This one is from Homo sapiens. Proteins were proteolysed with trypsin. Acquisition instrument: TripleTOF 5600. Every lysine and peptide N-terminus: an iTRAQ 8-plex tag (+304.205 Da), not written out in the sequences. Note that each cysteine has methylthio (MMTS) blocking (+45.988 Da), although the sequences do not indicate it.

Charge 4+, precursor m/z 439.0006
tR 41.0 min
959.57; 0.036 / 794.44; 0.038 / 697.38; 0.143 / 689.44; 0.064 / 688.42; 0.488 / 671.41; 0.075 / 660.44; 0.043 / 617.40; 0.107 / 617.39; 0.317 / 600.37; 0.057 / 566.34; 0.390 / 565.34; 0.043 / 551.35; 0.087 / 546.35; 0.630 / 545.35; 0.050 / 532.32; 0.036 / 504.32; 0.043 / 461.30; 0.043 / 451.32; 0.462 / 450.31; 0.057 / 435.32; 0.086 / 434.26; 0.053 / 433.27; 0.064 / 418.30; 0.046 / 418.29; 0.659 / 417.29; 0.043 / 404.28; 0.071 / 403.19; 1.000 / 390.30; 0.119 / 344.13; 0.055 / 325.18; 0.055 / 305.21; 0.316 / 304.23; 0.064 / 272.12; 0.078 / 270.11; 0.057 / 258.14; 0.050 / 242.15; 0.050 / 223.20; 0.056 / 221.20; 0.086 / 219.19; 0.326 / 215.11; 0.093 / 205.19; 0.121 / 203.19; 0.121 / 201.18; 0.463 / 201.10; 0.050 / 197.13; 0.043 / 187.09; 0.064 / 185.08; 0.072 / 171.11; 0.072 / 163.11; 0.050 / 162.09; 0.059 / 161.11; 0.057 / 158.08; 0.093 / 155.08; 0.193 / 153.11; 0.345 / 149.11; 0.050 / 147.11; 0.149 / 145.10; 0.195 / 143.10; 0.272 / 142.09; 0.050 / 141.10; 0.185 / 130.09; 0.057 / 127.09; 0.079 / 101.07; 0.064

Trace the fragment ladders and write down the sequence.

Since the precursor at m/z 439.0006 has charge 4+, its neutral mass is 1751.973 Da.

y series from the C-terminal end, starting value H2O + H+ (19.018):
y1 451.32: +432.30 = K(+304.21)
y2 566.34: +115.02 = D
y3 697.38: +131.04 = M
y4 794.44: +97.06 = P
Last y -> MH+ (whole peptide): 958.54 = a stretch that the mass alone does not identify

b series (read from the N-terminus; start 1.007, a proton):
b1 418.30: +417.29 = L/I with the terminal +304.21
b2 546.35: +128.05 = Q
b3 617.39: +71.04 = A
b4 688.42: +71.03 = A

Joining the ladders at b 688.42 and y 794.44: 271.13 = a gap that may be D + R (this step gives no order)

Combined: LQAA{271.13}PMDK. These steps give only the mass of each gap. Any L could be I.

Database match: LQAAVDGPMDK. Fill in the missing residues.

271.13: VDG, 271.117 by calculation
The whole peptide comes to 1751.970 Da, against 1751.973 measured.

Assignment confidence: high, 99%
Assignments:
546.35 → b2
688.42 → b4
451.32 → y1
566.34 → y2
617.39 → b3
305.21 → cleaved tag
697.38 → y3
390.30 → a1
272.12 → internal-VDG
101.07 → Imm-Q
600.37 → b3-NH3
344.13 → internal-PMD
418.30 → b1
794.44 → y4